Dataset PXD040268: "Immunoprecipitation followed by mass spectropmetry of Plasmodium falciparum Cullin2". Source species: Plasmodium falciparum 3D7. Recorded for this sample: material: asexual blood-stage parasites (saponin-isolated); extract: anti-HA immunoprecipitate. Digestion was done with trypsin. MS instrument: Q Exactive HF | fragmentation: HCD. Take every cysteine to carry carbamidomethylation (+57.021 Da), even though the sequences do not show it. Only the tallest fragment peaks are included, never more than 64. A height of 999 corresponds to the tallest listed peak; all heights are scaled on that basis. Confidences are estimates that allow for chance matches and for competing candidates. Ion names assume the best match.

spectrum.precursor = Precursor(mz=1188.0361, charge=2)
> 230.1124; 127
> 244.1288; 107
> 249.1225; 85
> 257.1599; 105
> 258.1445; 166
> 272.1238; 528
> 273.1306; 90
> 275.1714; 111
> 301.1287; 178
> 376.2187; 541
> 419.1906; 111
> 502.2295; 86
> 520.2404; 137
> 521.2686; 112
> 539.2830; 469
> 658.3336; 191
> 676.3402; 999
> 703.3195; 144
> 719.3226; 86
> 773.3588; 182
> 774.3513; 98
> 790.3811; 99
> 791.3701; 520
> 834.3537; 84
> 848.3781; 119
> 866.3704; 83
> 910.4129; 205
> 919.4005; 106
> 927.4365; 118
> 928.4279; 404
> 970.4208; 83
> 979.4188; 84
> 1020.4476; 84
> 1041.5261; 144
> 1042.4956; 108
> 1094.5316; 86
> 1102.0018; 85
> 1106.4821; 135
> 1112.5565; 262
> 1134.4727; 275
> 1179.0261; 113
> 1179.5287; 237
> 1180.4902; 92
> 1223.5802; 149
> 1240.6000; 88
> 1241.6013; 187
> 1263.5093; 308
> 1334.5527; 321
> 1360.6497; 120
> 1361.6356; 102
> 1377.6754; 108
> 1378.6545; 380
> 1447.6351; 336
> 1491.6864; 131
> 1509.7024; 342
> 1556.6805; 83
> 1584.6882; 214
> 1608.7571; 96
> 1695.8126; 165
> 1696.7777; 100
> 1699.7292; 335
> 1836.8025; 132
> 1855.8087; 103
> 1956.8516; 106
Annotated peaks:
int TQ: 230.1124
a3: 244.1288
int FT: 249.1225
y2-H2O: 257.1599
y2-NH3: 258.1445
b3: 272.1238
y2: 275.1714
int HY: 301.1287
y3: 376.2187
b4: 419.1906
b5-H2O: 502.2295
b5: 520.2404
y4-H2O: 521.2686
y4: 539.2830
y5-H2O: 658.3336
y5: 676.3402
y6-H2O: 773.3588
y6-NH3: 774.3513
y6: 791.3701
b8: 866.3704
y7-H2O: 910.4129
y15-H2O++: 919.4005
y7: 928.4279
y16-NH3++: 970.4208
b9-H2O: 979.4188
y8: 1041.5261
y9-H2O: 1094.5316
y18++: 1102.0018
b19-NH3++: 1106.4821
y9: 1112.5565
b10: 1134.4727
prec-H2O++: 1179.0261
prec-NH3++: 1179.5287
y10-H2O: 1223.5802
y10: 1241.6013
b11: 1263.5093
b12: 1334.5527
y11-H2O: 1360.6497
y11-NH3: 1361.6356
y11: 1378.6545
b13: 1447.6351
y12-H2O: 1491.6864
y12: 1509.7024
b14: 1584.6882
y13: 1608.7571
y14: 1695.8126
b15: 1699.7292
b16: 1836.8025
y15: 1855.8087
y16: 1956.8516
Putative peptide: GDVFTCSVMHEALHN(+0.98)HYTQK (secure, 98%)
Mods: deamidation on N15
Molecular formula: C102H151N29O33S2
Calculated mass: 2374.0471 Da
Measured neutral mass: 2374.058 Da
Order not shown by the fragments: G1-D2, Q19-K20